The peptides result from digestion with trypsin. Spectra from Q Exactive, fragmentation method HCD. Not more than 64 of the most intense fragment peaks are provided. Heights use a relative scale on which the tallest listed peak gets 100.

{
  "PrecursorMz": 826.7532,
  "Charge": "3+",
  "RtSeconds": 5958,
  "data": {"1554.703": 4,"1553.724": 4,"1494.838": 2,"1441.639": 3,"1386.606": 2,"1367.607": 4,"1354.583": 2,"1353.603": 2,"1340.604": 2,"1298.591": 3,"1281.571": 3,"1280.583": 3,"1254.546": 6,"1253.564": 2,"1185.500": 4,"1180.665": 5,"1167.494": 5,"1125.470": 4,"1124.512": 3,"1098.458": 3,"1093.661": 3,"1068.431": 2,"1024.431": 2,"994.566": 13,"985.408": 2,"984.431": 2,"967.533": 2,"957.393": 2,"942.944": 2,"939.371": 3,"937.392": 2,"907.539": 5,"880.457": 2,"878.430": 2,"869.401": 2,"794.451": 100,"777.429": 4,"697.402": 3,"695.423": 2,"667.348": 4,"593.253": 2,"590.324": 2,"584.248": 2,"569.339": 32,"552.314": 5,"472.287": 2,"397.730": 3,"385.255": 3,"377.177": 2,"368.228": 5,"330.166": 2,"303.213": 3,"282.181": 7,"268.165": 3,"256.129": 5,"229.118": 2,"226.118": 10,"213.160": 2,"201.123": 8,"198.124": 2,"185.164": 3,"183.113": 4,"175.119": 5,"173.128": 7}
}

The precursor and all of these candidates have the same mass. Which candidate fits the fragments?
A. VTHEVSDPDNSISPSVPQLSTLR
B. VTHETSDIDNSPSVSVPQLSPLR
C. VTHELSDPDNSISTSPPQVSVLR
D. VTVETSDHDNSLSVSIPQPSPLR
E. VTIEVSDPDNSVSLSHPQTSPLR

VTVETSDHDNSLSVSIPQPSPLR (D). b and y ions that find a matching peak: 2 for A, 4 for B, 3 for C, 18 for D and 4 for E.

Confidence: almost certain
Peak assignments:
y7: 794.451
y5: 569.339
y9: 994.566
int(PQ): 226.118
b2: 201.123
a2: 173.128
b3-H2O: 282.181
y5-NH3: 552.314
y11: 1180.665
b11-H2O: 1167.494
y3-NH3: 368.228
y1: 175.119
y8: 907.539
b15-NH3: 1554.703
b2-H2O: 183.113
y7-NH3: 777.429
b11: 1185.500
b13-H2O: 1367.607
y7 2+: 397.730
y3: 385.255
b10: 1098.458
b12: 1298.591
y6: 697.402
b12-H2O: 1280.583
int(TVE): 330.166
int(PQ-CO): 198.124
b8: 869.401
int(VE): 229.118
b9: 984.431
y4: 472.287
b11 2+: 593.253
y14: 1494.838
b11-H2O 2+: 584.248